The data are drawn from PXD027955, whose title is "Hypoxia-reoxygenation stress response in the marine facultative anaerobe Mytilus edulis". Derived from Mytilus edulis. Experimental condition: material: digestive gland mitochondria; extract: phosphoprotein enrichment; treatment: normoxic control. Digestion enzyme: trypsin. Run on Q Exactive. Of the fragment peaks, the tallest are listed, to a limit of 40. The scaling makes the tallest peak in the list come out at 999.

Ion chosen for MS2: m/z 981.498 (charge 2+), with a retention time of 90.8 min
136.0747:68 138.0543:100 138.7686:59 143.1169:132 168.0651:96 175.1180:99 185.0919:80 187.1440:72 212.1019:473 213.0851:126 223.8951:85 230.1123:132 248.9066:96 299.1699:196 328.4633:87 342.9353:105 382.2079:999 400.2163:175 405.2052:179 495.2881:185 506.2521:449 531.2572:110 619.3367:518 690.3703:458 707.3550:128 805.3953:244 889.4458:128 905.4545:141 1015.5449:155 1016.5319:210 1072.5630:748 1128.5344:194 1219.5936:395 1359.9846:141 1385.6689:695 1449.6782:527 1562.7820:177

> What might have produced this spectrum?
AVQTITEM(ox)GPIDALTGNSK
P(correct): 0.99

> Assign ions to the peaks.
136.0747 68 unassigned
138.0543 100 unassigned
138.7686 59 unassigned
143.1169 132 a2+
168.0651 96 unassigned
175.1180 99 unassigned
185.0919 80 unassigned
187.1440 72 unassigned
212.1019 473 internal-QT-H2O
213.0851 126 unassigned
223.8951 85 unassigned
230.1123 132 internal-QT
248.9066 96 unassigned
299.1699 196 b3+
328.4633 87 unassigned
342.9353 105 unassigned
382.2079 999 b4-H2O+
400.2163 175 b4+
405.2052 179 y4+
495.2881 185 b5-H2O+
506.2521 449 y5+
531.2572 110 unassigned
619.3367 518 y6+
690.3703 458 y7+
707.3550 128 unassigned
805.3953 244 y8+
889.4458 128 unassigned
905.4545 141 unassigned
1015.5449 155 y10+
1016.5319 210 unassigned
1072.5630 748 y11+
1128.5344 194 unassigned
1219.5936 395 y12+
1359.9846 141 unassigned
1385.6689 695 unassigned
1449.6782 527 y14+
1562.7820 177 y15+

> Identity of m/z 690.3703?
You are looking at y7+ at m/z 690.3703, which corresponds to the last 7 residues (ALTGNSK), charge 1+.

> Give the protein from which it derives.
IPT/TIG domain-containing protein (MEDL_17794, A0A8S3R8J3), residues 1005 to 1023; the same sequence is also encoded elsewhere (other genes: 1).

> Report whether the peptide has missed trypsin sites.
Count: 0.